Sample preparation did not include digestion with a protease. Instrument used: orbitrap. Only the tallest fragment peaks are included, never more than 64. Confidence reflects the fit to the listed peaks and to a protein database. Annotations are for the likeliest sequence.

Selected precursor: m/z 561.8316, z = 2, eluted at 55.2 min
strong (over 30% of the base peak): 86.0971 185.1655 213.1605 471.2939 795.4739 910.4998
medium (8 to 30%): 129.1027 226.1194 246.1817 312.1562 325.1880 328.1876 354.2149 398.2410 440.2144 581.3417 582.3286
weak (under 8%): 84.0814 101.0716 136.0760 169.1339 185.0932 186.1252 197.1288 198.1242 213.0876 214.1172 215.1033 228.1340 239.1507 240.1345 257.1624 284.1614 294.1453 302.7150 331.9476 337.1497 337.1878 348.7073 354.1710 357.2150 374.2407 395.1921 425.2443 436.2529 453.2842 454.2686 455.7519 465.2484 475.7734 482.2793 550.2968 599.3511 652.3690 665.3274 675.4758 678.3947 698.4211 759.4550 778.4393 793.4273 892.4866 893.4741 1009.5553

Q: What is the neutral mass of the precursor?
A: Computed: 1121.649 Da. Method: (m/z − 1.00728) × 2.

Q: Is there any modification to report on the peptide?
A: No modifications to list.

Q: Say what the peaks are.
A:
a2	185.17
L/I immonium	86.10
y4	471.29
y7	795.47
y8	910.50
b2	213.16
int PQK	354.21
y2	246.18
int QP	226.12
b3	328.19
y5-NH3	582.33
int PVQ	325.19
y7^2+	398.24
int DPVQ	440.21
int VDP	312.16
y5	599.35
int PV	197.13
int PV-CO	169.13
y6	698.42
int PVQPQK	678.39
int DP	213.09
K-NH3 immonium	84.08
int PVQPQ	550.30
y8-H2O	892.49
y3	374.24
int VD	215.10
y8-NH3	893.47
Q immonium	101.07
y4-H2O	453.28
int DP-CO	185.09
int QK	257.16
y3-NH3	357.22
b6	652.37
y4-NH3	454.27
y8^2+	455.75
b4	425.24
int QP-CO	198.12
int VQ	228.13

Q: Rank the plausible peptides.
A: IVDPVQPQKV - very strong

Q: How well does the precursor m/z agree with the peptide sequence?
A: That is an error of +3.7 ppm, since the calculated m/z is 561.8295.